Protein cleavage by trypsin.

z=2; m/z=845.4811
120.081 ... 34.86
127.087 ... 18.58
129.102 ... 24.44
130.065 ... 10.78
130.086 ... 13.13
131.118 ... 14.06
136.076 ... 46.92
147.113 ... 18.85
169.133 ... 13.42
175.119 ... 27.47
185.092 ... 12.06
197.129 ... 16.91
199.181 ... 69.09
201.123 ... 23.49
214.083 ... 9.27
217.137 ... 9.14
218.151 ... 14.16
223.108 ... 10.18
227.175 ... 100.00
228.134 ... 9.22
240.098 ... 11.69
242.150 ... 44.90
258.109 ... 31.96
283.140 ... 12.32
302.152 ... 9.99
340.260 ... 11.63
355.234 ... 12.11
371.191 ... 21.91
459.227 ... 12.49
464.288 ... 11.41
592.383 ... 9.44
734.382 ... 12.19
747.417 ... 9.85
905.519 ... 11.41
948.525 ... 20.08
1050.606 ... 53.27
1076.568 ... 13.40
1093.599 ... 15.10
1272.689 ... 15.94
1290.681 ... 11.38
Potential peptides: no reliable match
Measured neutral mass: 1688.948 Da